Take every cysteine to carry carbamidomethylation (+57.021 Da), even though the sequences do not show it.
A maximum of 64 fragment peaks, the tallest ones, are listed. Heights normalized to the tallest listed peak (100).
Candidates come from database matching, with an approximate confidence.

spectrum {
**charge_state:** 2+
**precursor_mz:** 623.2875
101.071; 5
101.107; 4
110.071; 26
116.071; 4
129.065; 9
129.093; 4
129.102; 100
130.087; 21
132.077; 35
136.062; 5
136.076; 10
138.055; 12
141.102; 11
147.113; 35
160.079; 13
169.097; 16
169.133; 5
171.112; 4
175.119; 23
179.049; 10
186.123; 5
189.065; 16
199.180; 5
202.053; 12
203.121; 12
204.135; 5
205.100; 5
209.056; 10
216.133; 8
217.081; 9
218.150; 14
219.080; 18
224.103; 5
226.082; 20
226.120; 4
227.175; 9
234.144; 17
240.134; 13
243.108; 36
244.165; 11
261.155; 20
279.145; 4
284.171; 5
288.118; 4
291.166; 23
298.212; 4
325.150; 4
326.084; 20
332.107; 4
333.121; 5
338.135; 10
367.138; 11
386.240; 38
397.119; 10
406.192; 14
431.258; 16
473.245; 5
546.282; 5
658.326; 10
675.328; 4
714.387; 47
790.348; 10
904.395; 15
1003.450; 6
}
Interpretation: NQVNDEDGLGGK, very high
Explained intensity: 35%
Backbone bonds with an ion: 9 of 11
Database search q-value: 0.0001
From protein: Endoplasmic reticulum chaperone BiP (grp78, P78695)
Residues: 583-594
Organism: Neurospora crassa
Measured neutral mass: 1244.560 Da
Residues the ladder does not order: N1-Q2, G8-L9
Marked peaks:
| m/z | ion |
|---|---|
| 101.071 | imm(Q) |
| 101.107 | imm(K) |
| 129.102 | y1-H2O |
| 130.087 | y1-NH3 |
| 147.113 | y1 |
| 186.123 | y2-H2O |
| 204.135 | y2 |
| 226.082 | b2-NH3 |
| 243.108 | b2 |
| 261.155 | y3 |
| 325.150 | b3-NH3 |
| 431.258 | y5 |
| 546.282 | y6 |
| 675.328 | y7 |
| 790.348 | y8 |
| 904.395 | y9 |
| 1003.450 | y10 |

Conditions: The material is from Neurospora crassa. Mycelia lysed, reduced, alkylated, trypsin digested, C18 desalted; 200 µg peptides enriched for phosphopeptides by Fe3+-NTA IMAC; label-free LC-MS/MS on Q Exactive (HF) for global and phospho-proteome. Experimental condition: strain: FGSC 2489; genotype: wild type; medium: Vogel's salts, pre-grown on 2% sucrose; treatment: glucomannodextrins; dose: 2 mM; time: 2 minute. Peptides were produced with trypsin as the protease.